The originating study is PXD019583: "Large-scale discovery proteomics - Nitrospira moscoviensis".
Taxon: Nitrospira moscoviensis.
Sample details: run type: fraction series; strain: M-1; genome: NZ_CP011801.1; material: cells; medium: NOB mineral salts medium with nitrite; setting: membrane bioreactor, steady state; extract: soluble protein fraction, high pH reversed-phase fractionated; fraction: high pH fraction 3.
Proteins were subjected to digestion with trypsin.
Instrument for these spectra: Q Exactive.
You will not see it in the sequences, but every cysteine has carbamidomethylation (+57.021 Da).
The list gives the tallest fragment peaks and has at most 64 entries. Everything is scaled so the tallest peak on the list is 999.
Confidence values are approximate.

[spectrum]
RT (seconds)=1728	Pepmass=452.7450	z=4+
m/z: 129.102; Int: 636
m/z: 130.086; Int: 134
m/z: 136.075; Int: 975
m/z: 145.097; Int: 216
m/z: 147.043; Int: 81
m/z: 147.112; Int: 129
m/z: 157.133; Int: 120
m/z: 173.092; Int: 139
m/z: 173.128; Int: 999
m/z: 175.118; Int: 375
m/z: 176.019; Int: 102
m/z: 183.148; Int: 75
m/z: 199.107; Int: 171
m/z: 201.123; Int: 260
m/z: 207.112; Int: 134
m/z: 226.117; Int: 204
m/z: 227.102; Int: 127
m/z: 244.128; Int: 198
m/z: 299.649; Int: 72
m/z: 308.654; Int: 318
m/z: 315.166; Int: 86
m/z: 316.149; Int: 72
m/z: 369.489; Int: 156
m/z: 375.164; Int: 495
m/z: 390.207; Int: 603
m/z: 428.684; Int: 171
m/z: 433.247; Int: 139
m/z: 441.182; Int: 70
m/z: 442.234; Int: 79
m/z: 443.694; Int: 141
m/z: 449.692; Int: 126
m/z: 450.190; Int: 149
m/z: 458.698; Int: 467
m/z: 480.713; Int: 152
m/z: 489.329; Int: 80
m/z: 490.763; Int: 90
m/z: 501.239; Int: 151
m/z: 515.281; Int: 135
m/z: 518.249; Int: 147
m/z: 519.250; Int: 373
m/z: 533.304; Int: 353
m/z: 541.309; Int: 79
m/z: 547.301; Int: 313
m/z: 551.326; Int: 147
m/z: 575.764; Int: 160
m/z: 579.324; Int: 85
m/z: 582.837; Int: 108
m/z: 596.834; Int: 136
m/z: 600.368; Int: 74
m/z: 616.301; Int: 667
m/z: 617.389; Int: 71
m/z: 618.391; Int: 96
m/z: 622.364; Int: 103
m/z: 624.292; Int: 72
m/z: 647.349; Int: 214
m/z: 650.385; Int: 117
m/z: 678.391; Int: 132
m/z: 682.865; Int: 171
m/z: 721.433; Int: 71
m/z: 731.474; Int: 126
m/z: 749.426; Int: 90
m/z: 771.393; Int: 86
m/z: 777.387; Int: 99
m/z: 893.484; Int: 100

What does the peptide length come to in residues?
16 residues in total.

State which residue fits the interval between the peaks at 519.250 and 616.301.
Delta = 97.051; match: proline (P) (residue mass 97.053).

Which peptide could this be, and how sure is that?
SLDKAPDRPIVPESQR
Confidence: 99%

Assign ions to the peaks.
175.12 = y1 | 390.21 = y3 | 519.25 = y4 | 616.30 = y5 | 308.65 = y5 2+ | 541.31 = y9 2+ | 647.35 = y11 2+ | 682.87 = y12 2+ | 201.12 = b2 | 316.15 = b3 | 515.28 = b5 | 442.23 = b8 2+ | 490.76 = b9 2+ | 547.30 = b10 2+ | 596.83 = b11 2+ | 501.24 = y4-H2O | 299.65 = y5-H2O 2+ | 173.13 = a2 | 315.17 = internal DKA | 579.32 = internal PDRPI | 678.39 = internal PDRPIV

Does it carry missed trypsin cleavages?
1 skipped, after K4.

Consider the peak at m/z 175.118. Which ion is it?
m/z: 175.118 | Ion: y1 | Description: the last residue (R), charge 1+